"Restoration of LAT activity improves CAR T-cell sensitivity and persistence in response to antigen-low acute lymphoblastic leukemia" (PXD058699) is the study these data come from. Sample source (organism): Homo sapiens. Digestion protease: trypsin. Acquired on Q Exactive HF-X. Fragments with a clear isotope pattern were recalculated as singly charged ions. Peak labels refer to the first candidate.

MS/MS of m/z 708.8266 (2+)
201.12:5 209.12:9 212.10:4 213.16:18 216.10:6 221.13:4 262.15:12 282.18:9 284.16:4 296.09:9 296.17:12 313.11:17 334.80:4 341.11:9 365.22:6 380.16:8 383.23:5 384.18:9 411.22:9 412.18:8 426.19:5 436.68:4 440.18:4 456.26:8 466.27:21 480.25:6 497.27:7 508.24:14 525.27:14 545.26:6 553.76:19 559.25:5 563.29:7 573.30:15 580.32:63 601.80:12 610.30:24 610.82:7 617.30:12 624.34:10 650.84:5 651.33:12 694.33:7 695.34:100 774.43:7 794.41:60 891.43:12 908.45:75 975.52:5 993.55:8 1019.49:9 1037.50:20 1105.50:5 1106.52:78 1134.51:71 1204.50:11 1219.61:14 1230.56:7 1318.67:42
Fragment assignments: 296.17 = y2, 466.27 = y4, 580.32 = y5, 695.34 = y6, 794.41 = y7, 908.45 = y8, 1037.50 = y9, 1204.50 = y10, 213.16 = b2, 380.16 = b3, 563.29 = y5-NH3, 891.43 = y8-NH3, 1019.49 = y9-H2O, 1106.52 = y10-H3PO4, 553.76 = y10-H3PO4 2+, 1219.61 = y11-H3PO4, 610.30 = y11-H3PO4 2+, 282.18 = b3-H3PO4, 411.22 = b4-H3PO4, 525.27 = b5-H3PO4, 624.34 = b6-H3PO4
Proposed peptide: VLS[Phospho]ENVDNGLDR[Label:13C(6)]
Match confidence: 99%
Calculated mass: 1415.6389 Da; Matched intensity: 61%; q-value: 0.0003; Organism: Homo sapiens; Observed mass: 1415.639 Da